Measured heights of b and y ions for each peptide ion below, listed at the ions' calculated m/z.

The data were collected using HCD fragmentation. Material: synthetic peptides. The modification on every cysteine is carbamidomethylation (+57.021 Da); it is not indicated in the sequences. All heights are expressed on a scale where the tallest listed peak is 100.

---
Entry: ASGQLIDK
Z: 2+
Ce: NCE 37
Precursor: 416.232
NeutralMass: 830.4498
data:
  147.113: 44  # y1
  159.076: 30  # b2
  262.140: 100  # y2
  344.156: 2  # b4
  375.224: 39  # y3
  457.241: 1  # b5
  488.308: 28  # y4
  616.366: 3  # y5
  673.388: 20  # y6
  760.420: 11  # y7

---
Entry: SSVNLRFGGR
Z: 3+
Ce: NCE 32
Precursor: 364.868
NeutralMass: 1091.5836
data:
  175.071: 17  # b2
  175.119: 46  # y1
  289.162: 10  # y3
  296.669: 6  # y5^2
  353.211: 16  # y6^2
  410.233: 89  # y7^2
  436.230: 18  # y4
  459.767: 100  # y8^2
  503.283: 73  # y9^2

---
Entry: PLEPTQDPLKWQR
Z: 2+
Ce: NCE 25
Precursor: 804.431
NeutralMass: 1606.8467
data:
  175.119: 6  # y1
  211.144: 22  # b2
  303.178: 5  # y2
  340.187: 42  # b3
  437.239: 2  # b4
  489.257: 10  # y3
  538.287: 3  # b5
  586.315: 2  # y9^2
  617.352: 4  # y4
  634.841: 100  # y10^2
  666.346: 5  # b6
  699.362: 41  # y11^2
  755.904: 9  # y12^2
  781.373: 30  # b7
  827.489: 53  # y6
  942.516: 9  # y7
  1070.574: 4  # y8
  1119.604: 5  # b10
  1171.622: 3  # y9
  1268.675: 49  # y10
  1305.684: 2  # b11
  1397.717: 5  # y11
  1433.742: 2  # b12

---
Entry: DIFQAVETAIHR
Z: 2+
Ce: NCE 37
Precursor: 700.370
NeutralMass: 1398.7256
data:
  175.119: 30  # y1
  229.118: 33  # b2
  312.178: 12  # y2
  376.187: 7  # b3
  425.262: 7  # y3
  496.299: 9  # y4
  504.245: 6  # b4
  575.282: 7  # b5
  597.347: 33  # y5
  726.389: 58  # y6
  825.458: 59  # y7
  896.495: 100  # y8
  1024.553: 31  # y9
  1171.622: 16  # y10